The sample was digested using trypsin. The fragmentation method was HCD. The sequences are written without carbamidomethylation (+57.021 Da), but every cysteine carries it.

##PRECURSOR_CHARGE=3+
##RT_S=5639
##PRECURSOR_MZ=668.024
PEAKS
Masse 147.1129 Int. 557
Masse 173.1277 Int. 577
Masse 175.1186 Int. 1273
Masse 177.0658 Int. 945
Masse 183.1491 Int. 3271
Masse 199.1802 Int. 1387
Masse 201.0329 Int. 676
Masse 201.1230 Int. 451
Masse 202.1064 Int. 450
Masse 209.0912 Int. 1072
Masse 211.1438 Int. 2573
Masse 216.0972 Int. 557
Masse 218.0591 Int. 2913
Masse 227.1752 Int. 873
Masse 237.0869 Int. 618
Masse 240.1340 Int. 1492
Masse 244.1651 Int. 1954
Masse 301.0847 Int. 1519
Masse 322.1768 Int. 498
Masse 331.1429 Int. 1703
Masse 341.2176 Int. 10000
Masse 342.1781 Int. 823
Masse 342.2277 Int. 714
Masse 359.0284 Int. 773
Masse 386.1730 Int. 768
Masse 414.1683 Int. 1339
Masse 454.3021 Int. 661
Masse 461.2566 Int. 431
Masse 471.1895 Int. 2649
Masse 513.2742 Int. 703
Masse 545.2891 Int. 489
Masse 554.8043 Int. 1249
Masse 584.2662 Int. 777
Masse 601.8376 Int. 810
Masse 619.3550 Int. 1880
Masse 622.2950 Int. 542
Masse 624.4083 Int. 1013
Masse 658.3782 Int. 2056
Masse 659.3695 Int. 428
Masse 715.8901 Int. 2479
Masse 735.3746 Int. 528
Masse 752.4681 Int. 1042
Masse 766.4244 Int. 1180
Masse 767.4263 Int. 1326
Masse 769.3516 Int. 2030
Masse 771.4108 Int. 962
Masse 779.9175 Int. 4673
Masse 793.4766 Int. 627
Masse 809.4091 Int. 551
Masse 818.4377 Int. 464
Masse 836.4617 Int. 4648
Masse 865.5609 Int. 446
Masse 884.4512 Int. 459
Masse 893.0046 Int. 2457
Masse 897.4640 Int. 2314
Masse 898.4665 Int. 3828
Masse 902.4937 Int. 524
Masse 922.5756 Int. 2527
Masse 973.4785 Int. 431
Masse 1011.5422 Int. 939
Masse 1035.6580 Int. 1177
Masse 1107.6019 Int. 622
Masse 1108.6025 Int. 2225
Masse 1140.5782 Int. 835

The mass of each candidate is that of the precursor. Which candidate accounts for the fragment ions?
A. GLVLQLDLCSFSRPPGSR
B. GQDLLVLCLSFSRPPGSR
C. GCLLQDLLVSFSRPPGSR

Select C (GCLLQDLLVSFSRPPGSR). The number of matched b and y ions is 3 for A, 2 for B and 11 for C.

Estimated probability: 0.99
Ions assigned: [(175.1186, "y1"), (218.0591, "b2"), (331.1429, "b3"), (513.2742, "y5"), (545.2891, "y10++"), (601.8376, "y11++"), (658.3782, "y12++"), (715.8901, "y13++"), (771.4108, "y14-NH3++"), (779.9175, "y14++"), (836.4617, "y15++"), (893.0046, "y16++"), (973.4785, "y9-NH3")]
Apparently also in the isolation window: ILPIMFPALYR (2+), giving b2 227.1752, y5 619.3550, y6 766.4244, y7 897.4640, y9 1107.6019